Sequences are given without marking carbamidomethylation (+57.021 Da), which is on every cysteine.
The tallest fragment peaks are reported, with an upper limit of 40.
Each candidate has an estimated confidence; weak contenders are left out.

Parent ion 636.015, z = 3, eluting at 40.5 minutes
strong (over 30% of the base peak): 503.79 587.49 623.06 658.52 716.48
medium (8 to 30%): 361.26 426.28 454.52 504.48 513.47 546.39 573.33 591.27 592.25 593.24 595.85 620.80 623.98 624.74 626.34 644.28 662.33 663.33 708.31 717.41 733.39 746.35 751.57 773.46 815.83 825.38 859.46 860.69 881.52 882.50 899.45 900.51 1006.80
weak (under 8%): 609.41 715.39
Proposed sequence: GEAFSVAAPNFVELLITK (very high)
Molecular formula: C89H140N20O26; Matched intensity: 57%; Bonds covered: 8 of 17; Taxon: Eubacterium limosum; Stretches of unproven order: G1-E2, A3-F4, S5-V6, P9-F11, E13-L15, I16-K18
Assignments: y3 (361.26), b11(2+) (546.39), b6-H2O (573.33), y5 or y10(2+) (587.49), b6 (591.27), b6+i (592.25), b12(2+) (595.85), y11(2+) (623.06), b7-H2O (644.28), y12(2+) (658.52), b7 (662.33), b8-H2O (715.39), y6 (716.48), b8 (733.39), y14(2+) (751.57), b15(2+) (773.46), y16(2+) (860.69)

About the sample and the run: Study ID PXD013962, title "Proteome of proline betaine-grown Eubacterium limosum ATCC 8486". Source species: Eubacterium limosum. Anaerobic cultures harvested at OD600 0.45; cryogrinding, RIPA and urea/thiourea lysis, TCA precipitation, trypsin digestion; 2D LC (high-pH C18, 8 fractions, then low-pH C18) on Orbitrap Fusion with CID/ETD ion-trap MS2. Sample conditions: strain: ATCC 8486; material: cells; medium: defined medium with 50 mM proline betaine; treatment: growth substrate proline betaine. Enzymatic digestion was performed using trypsin. Mass spectrometer used: Orbitrap Fusion. Fragment masses are of low resolution, good to about 0.5 m/z.